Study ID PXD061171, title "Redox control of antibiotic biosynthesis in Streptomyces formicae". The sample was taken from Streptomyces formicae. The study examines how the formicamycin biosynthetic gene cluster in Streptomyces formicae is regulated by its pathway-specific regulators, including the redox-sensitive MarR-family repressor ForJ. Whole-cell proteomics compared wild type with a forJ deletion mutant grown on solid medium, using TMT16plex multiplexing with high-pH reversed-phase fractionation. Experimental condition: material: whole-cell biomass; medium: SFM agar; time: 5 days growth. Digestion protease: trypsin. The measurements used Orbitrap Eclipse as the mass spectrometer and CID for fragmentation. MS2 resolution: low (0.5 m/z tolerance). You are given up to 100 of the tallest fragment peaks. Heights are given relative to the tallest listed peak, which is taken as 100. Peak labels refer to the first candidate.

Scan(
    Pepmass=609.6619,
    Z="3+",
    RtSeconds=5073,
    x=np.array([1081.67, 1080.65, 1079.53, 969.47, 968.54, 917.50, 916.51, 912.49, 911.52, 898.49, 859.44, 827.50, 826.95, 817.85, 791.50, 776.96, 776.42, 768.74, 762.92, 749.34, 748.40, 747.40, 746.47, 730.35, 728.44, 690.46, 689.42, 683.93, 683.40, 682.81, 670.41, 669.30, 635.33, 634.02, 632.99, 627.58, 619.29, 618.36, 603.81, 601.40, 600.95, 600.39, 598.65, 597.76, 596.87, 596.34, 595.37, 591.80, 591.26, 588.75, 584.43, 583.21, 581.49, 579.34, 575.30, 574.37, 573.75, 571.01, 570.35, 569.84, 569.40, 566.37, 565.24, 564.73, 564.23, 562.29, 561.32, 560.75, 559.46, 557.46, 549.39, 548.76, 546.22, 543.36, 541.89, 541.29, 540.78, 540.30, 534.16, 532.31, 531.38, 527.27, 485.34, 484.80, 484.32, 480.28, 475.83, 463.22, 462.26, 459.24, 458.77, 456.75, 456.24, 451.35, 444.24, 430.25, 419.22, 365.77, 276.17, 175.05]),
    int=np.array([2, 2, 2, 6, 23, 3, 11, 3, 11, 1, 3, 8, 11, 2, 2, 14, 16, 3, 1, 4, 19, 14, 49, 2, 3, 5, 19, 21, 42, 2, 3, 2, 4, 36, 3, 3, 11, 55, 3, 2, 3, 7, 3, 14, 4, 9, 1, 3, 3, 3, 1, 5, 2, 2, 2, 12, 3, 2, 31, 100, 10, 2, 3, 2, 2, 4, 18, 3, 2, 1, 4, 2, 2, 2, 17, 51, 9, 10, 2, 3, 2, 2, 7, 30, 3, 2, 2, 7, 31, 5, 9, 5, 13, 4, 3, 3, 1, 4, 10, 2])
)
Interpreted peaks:
y2 276.17
y3 462.26
y4 561.32
y5 618.36
y6 689.42
y7 746.47
y8 859.44
y8 2+ 430.25
y9 916.51
y9 2+ 458.77
y10 1079.53
y10 2+ 540.30
b3 635.33
b4 748.40
b5 911.52
b6 968.54
b6 2+ 484.80
b7 2+ 541.29
b8 2+ 569.84
b10 2+ 634.02
b11 2+ 683.40
b12 2+ 776.42
b13 2+ 826.95
y3-H2O 444.24
y5-H2O 600.39
y7-H2O 728.44
b9-H2O 2+ 596.34
y3 13C 463.22
y4 13C 562.29
y5 13C 619.29
y6 13C 690.46
y7 13C 747.40
b4 13C 749.34
b5 13C 912.49
y9 13C 917.50
b6 13C 969.47
y10 13C 1080.65
Proposed peptide: (tmtpro)-NDTLYGLGAGVWTR
Certainty: very high
Modifications: a TMTpro tag on the N-terminus
Theoretical neutral mass: 1825.9647 Da
Mass error: -0.5 ppm
Matched intensity: 69%
Bonds covered: 11 of 13
Precursor neutral mass: 1825.964 Da
Termini: one end was not made by the enzyme
Order taken from the database: N1-T3